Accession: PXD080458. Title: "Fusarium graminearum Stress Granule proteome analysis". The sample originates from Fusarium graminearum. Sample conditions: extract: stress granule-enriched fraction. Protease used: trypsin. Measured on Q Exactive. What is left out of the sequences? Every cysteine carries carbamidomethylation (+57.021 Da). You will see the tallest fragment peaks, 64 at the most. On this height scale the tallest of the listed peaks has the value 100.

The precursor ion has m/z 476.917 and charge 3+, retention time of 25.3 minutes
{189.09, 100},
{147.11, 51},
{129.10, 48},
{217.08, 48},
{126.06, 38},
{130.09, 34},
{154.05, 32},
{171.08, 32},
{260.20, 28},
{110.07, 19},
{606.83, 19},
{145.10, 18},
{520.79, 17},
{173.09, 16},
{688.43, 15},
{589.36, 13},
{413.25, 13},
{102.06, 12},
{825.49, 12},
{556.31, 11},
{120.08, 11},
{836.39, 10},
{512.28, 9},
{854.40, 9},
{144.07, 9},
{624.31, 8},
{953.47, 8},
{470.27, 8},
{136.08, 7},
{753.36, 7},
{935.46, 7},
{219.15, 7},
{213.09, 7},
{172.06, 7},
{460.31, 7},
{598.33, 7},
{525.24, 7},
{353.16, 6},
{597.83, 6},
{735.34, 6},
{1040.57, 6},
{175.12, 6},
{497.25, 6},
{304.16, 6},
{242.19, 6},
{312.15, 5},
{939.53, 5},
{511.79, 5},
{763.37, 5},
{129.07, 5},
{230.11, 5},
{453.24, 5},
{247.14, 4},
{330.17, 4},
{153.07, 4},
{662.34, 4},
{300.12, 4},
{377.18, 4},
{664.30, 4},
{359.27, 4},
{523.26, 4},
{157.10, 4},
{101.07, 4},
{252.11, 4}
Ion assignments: y1 +K = 147.11 | y2 +L = 260.20 | y3 +V = 359.27 | y4 +T = 460.31 | y5 +E = 589.36 | y6 +V = 688.43 | y7 +H = 825.49 | y7++ = 413.25 | y8 +N = 939.53 | y8++ = 470.27 | y9 +T = 1040.57 | y9++ = 520.79 | y10++ +A = 556.31 | y11++ +T = 606.83 | b2 +SE = 217.08 | y1-H2O = 129.10 | y1-NH3 = 130.09 | y2-H2O = 242.19 | y9-H2O++ = 511.79 | y9-NH3++ = 512.28 | y11-H2O++ = 597.83 | y11-NH3++ = 598.33 | b3-H2O = 300.12 | a2 = 189.09 | int TA-CO = 145.10 | int TA = 173.09 | int NH = 252.11 | int VET-H2O = 312.15 | int VET = 330.17 | int TNH = 353.16 | Imm-E = 102.06 | Imm-H = 110.07
Sequence: SETATNHVETVLK
Posterior probability: 0.99
Elemental formula: C60H101N17O23; Monoisotopic mass: 1427.7256 Da